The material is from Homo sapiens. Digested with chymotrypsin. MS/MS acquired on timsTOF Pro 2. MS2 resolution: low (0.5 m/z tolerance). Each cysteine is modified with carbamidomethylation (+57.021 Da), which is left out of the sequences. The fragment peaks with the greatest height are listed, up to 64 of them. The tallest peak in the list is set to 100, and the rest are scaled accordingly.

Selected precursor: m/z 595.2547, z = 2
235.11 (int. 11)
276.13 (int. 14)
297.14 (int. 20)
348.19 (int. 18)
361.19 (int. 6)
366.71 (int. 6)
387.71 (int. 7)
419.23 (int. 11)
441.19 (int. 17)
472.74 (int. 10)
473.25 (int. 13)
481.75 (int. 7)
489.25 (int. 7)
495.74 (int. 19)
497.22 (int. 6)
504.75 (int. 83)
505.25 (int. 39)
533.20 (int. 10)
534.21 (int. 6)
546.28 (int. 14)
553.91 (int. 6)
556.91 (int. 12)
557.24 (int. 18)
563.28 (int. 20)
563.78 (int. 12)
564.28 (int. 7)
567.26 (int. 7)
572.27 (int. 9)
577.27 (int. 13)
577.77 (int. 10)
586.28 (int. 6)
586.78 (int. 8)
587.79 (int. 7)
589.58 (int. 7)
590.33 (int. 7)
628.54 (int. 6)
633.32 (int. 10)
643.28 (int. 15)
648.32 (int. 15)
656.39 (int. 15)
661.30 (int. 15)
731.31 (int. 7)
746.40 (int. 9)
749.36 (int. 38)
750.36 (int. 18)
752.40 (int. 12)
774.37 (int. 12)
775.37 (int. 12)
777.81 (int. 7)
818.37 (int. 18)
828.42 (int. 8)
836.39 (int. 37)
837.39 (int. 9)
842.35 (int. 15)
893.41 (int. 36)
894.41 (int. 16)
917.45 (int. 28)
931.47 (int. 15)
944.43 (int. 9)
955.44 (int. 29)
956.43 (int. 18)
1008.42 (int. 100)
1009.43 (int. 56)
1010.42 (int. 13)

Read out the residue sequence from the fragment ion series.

The uncharged mass of the precursor at m/z 595.2547 (2+) is 1188.495 Da.

Series: y; read from: C-terminus; start: water plus a proton (19.018):
y2 297.14: +278.12 = tentatively D + Y, or F + M, or M + M(+15.99), order unknown
y4 441.19: +144.05 = tentatively G + S, order unknown
y 842.35: +401.16 = a gap that this step does not resolve
y 955.44: +113.09 = L/I
What is left from the last y ion to MH+: 234.06 = tentatively A + Y, or F + S, or H + P, or M(+15.99) + S, order unknown

Reading the b ions from the N-terminus, with a proton (1.007) as the start:
b2 235.11: +234.10 = tentatively A + Y, or F + S, or H + P, or M(+15.99) + S, order unknown
b3 348.19: +113.08 = L/I
b5 533.20: +185.01 = tentatively A + N, or G + K/Q, order unknown
b6 648.32: +115.12 = D
b7 749.36: +101.04 = T
b8 836.39: +87.03 = S
b9 893.41: +57.02 = G
b10 1008.42: +115.01 = D
From the last b ion to the whole peptide (MH+ - H2O): 163.07 = Y

Putting the steps together: {234.10}L{185.01}DTSGDY. This is not a full sequence. Each L may be isoleucine.

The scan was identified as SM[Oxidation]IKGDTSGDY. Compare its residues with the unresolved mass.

- SM[Oxidation]: calculated 234.067, observed 234.10
- KG: calculated 185.116, observed 185.01
Its calculated mass is 1188.497 Da, and the precursor gives 1188.495.

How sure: near certain, 99%
Matched peaks: 297.14 y2, 441.19 y4, 842.35 y8, 955.44 y9, 235.11 b2, 348.19 b3, 533.20 b5, 648.32 b6, 749.36 b7, 836.39 b8, 893.41 b9, 1008.42 b10, 504.75 b10++, 731.31 b7-H2O, 818.37 b8-H2O, 586.28 p-H2O++, 750.36 b7 13C, 837.39 b8 13C, 894.41 b9 13C, 956.43 y9 13C, 1009.43 b10 13C